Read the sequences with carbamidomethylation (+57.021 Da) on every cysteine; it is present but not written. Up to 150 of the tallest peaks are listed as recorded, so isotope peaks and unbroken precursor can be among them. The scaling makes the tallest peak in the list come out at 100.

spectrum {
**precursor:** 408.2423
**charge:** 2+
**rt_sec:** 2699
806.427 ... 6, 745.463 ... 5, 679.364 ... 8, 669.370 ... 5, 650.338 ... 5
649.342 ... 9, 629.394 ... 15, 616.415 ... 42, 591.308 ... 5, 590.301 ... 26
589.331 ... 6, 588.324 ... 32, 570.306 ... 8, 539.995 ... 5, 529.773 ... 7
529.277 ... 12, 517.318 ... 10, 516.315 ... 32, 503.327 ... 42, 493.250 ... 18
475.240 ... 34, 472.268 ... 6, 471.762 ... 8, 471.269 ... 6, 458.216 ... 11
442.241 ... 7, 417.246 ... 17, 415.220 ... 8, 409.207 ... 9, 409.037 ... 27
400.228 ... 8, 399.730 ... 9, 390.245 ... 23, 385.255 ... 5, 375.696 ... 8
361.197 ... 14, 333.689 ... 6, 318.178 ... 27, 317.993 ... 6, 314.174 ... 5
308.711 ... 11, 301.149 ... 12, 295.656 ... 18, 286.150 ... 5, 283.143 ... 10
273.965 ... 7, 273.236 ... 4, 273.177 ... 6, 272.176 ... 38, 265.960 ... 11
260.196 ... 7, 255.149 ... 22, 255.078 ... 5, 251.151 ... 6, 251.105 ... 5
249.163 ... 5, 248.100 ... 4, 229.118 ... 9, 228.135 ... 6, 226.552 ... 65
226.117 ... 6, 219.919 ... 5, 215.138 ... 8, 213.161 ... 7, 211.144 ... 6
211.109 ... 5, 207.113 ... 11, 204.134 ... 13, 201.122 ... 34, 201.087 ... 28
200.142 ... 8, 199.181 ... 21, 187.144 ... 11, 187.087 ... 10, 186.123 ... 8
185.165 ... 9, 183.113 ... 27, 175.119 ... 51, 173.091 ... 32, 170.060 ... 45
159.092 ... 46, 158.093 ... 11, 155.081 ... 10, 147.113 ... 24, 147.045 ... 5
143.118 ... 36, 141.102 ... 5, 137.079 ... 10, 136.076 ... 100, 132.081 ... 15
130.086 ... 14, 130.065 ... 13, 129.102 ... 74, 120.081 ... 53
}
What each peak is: 129.102 (y1-H2O); 130.086 (y1-NH3); 147.113 (y1); 159.092 (immonium W); 186.123 (y2-H2O); 204.134 (y2); 272.176 (a2); 273.177 (a2 M+1); 301.149 (y3-NH3); 318.178 (y3); 399.730 (precursor-NH3(2+)); 400.228 (precursor-NH3(2+) M+1); 417.246 (y4); 516.315 (y5); 517.318 (y5 M+1); 629.394 (y6); 669.370 (b6)
Putative peptide: WIVVNGK (fairly high, 95%)
Monoisotopic mass: 814.4701 Da
Backbone bonds with an ion: 6 of 6
Protein match: 8-amino-7-ketopelargonate synthase (CBS1_05690, A0ABX5QS44)
Residues: 33-39
Taxon: Fervidobacterium changbaicum
Order not shown by the fragments: none

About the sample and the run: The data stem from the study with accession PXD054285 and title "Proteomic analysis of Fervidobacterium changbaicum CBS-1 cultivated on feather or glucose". Organism: Fervidobacterium changbaicum. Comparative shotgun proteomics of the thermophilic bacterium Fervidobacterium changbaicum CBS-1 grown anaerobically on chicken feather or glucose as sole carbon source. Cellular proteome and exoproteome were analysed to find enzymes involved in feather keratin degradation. Sample details: strain: CBS-1; genome: CP026721. Digest: trypsin. The mass spectrometer used for acquisition was Orbitrap Exploris 480.